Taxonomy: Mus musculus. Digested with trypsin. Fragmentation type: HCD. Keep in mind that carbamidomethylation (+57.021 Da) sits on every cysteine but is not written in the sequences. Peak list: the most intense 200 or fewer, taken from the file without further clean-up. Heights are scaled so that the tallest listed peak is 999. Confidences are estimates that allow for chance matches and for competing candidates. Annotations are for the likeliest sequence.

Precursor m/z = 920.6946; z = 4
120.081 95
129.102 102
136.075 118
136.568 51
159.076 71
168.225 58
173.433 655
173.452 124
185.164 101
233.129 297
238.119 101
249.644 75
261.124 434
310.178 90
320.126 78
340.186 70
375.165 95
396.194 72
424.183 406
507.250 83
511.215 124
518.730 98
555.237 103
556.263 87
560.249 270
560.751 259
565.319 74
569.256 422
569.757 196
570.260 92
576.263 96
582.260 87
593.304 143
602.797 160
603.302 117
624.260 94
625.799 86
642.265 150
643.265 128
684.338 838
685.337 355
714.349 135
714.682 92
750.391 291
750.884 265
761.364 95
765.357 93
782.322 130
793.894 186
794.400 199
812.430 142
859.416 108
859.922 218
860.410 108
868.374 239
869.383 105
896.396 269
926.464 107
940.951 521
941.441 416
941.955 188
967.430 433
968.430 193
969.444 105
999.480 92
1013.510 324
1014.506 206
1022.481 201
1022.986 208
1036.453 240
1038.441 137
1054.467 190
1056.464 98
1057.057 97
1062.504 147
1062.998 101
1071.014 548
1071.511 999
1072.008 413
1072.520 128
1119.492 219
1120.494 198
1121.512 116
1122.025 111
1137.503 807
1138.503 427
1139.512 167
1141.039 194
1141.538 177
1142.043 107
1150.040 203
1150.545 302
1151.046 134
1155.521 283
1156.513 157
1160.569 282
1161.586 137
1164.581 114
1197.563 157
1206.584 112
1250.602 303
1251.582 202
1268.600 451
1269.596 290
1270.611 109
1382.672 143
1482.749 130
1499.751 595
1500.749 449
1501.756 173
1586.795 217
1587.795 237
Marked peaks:
310.178  y_2
684.338  y_5
812.430  y_6
926.464  y_7
1013.510  y_8
507.250  y_8^2
1160.569  y_9
1499.751  y_12
750.391  y_12^2
1586.795  y_13
793.894  y_13^2
859.416  y_14^2
940.951  y_15^2
1022.481  y_16^2
1071.014  y_17^2
714.349  y_17^3
1121.512  y_18^2
1150.040  y_19^2
1206.584  y_20^2
593.304  b_5
765.357  b_7
896.396  b_8
967.430  b_9
1054.467  b_10
1155.521  b_11
1268.600  b_12
999.480  b_27^3
129.102  y_1-H2O
1482.749  y_12-NH3
1062.504  y_17-NH3^2
1141.039  y_19-H2O^2
1197.563  y_20-H2O^2
1036.453  b_10-H2O
518.730  b_10-H2O^2
1137.503  b_11-H2O
569.256  b_11-H2O^2
1250.602  b_12-H2O
1251.582  b_12-NH3
625.799  b_12-H2O^2
761.364  b_15-H2O^2
185.164  a_2
159.076  AS internal
233.129  PY-CO internal
261.124  PY internal
340.186  PEL internal
375.165  PYN internal
642.265  PYYMS internal
120.081  imm. F
136.075  imm. Y
569.757  b_11-H2O^2 isotope
570.260  b_11-H2O^2 2nd isotope
643.265  PYYMS internal isotope
685.337  y_5 isotope
714.682  y_17^3 isotope
794.400  y_13^2 isotope
859.922  y_14^2 isotope
968.430  b_9 isotope
1014.506  y_8 isotope
1022.986  y_16^2 isotope
1062.998  y_17-NH3^2 isotope
1071.511  y_17^2 isotope
1072.008  y_17^2 2nd isotope
1138.503  b_11-H2O isotope
1139.512  b_11-H2O 2nd isotope
1141.538  y_19-H2O^2 isotope
1142.043  y_19-H2O^2 2nd isotope
1150.545  y_19^2 isotope
1151.046  y_19^2 2nd isotope
1269.596  b_12 isotope
1500.749  y_12 isotope
1501.756  y_12 2nd isotope
1587.795  y_13 isotope
ID: VLENHGDMASTLIGTPYYMSPELFSNKPYNYK
Chance of being right: 0.99
Could also be: none in contention
Elemental formula: C167H247N39O51S2; Precursor error: +3.2 ppm; Explained intensity: 73%; Protein: Serine/threonine-protein kinase Nek4 (Nek4, Q9Z1J2)